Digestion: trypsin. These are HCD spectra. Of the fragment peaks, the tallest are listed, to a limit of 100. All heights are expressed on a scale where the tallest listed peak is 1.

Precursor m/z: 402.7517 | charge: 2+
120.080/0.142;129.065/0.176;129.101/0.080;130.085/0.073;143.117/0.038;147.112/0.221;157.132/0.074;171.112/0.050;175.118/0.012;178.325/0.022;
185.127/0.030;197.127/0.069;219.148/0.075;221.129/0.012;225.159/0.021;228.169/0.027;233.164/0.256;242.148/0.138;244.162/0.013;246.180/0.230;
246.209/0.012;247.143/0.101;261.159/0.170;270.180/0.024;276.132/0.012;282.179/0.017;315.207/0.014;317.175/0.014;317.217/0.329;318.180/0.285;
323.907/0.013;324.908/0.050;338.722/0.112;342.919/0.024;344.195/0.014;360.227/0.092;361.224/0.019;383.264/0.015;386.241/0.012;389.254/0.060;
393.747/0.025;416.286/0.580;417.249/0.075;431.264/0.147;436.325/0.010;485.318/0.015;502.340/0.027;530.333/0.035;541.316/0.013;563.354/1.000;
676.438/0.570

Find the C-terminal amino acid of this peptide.
Lysine, written K.

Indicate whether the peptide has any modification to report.
No modifications to list.

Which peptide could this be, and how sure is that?
GALFVAVK
Conf.: 99%
Other possibilities: none in contention

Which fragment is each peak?
m/z 147.112: y1
m/z 246.180: y2
m/z 317.217: y3
m/z 416.286: y4
m/z 563.354: y5
m/z 282.179: y5++
m/z 676.438: y6
m/z 338.722: y6++
m/z 129.065: b2
m/z 242.148: b3
m/z 129.101: y1-H2O
m/z 130.085: y1-NH3
m/z 228.169: y2-H2O
m/z 541.316: b6-H2O
m/z 393.747: precursor-H2O++
m/z 143.117: int(VA-CO)
m/z 157.132: int(AL-CO)
m/z 171.112: int(VA)
m/z 185.127: int(AL)
m/z 219.148: int(FV-CO)
m/z 233.164: int(LF-CO)
m/z 247.143: int(FV)
m/z 261.159: int(LF)
m/z 270.180: int(VAV)
m/z 318.180: int(FVA)
m/z 360.227: int(LFV)
m/z 417.249: int(FVAV)
m/z 431.264: int(ALFV)
m/z 120.080: F immonium